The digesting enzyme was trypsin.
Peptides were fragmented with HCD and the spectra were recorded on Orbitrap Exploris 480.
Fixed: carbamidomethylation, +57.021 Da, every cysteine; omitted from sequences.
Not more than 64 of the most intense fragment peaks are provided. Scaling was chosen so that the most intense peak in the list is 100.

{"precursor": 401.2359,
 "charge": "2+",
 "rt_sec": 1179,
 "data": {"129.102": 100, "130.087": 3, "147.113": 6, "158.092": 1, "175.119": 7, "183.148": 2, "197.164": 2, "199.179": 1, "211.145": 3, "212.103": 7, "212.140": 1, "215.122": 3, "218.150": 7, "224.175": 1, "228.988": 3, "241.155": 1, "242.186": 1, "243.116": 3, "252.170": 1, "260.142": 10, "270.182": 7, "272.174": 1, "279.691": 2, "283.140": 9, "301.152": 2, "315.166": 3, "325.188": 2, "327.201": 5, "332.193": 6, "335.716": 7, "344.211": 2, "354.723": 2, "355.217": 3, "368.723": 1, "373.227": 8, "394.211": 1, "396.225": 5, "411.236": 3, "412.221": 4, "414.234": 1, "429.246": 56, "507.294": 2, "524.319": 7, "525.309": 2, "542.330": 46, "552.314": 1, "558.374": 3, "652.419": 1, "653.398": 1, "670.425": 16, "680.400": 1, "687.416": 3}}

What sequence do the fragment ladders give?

With m/z 401.2359 and charge 2+, the precursor has a neutral mass of 800.457 Da.

y-ion series, C-terminus onward, starting at 19.018 (water plus a proton):
y1 147.113: +128.095 = K
y2 218.150: +71.037 = A
y3 332.193: +114.043 = N
y4 429.246: +97.053 = P
y5 542.330: +113.084 = L/I
y6 670.425: +128.095 = K
End of the y ladder to MH+: 131.04 = M

b series, read from the N-terminus, starting from a proton (1.007):
b2 260.142: +259.135 = a gap that may be K + M (this step gives no order)
b3 373.227: +113.085 = L/I

Assigned peptide MKLPNAK, theoretical mass 800.458 Da. Telling L from I takes more than these masses.

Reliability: 99%
Peak annotations: 147.113 [y_1]; 218.150 [y_2]; 332.193 [y_3]; 429.246 [y_4]; 542.330 [y_5]; 670.425 [y_6]; 335.716 [y_6^2]; 260.142 [b_2]; 373.227 [b_3]; 129.102 [y_1-H2O]; 130.087 [y_1-NH3]; 315.166 [y_3-NH3]; 411.236 [y_4-H2O]; 412.221 [y_4-NH3]; 525.309 [y_5-NH3]; 653.398 [y_6-NH3]; 327.201 [y_6-NH3^2]; 243.116 [b_2-NH3]; 355.217 [b_3-H2O]; 183.148 [int(LP-CO)]; 211.145 [int(LP)]; 212.103 [int(PN)]; 242.186 [int(KL)]; 283.140 [int(PNA)]; 325.188 [int(LPN)]; 396.225 [int(LPNA)]